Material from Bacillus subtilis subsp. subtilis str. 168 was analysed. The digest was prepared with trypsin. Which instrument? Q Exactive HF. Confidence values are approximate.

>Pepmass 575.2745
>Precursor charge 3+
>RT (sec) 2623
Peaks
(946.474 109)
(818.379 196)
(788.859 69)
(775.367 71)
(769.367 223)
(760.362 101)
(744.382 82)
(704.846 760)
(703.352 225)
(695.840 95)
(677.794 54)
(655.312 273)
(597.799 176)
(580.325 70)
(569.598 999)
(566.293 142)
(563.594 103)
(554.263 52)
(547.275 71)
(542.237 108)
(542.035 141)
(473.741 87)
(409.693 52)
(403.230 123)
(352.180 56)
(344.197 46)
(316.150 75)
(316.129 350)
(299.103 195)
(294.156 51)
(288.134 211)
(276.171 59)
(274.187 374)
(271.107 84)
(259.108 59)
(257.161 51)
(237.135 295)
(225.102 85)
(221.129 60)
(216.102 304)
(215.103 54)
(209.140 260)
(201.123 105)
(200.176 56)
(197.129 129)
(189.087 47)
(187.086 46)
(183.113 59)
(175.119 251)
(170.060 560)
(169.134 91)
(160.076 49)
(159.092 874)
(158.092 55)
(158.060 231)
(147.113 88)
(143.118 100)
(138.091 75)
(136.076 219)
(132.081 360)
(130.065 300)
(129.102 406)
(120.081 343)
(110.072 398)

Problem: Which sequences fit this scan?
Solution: WEVDTFKDHYEVR [almost certain, 99%]

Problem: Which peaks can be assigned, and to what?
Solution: Imm-H at 110.072, Imm-F at 120.081, Imm-Y at 136.076, y1-NH3+ at 158.092, Imm-W at 159.092, y1+ at 175.119, VD internal at 215.103, y2-NH3+ at 257.161, y2+ at 274.187, FK internal at 276.171, a2+ at 288.134, b2+ at 316.129, VDT internal at 316.150, y5++ at 352.180, y3+ at 403.230, y6++ at 409.693, y7++ at 473.741, y8++ at 547.275, y4+ at 566.293, prec-NH3+++ at 569.598, y9++ at 597.799, y10++ at 655.312, y11-H2O++ at 695.840, y5+ at 703.352, y11++ at 704.846, y12-H2O++ at 760.362, y12++ at 769.367, y6+ at 818.379, y7+ at 946.474

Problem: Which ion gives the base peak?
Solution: The peak at m/z 569.598 is prec-NH3+++: the whole peptide after loss of ammonia.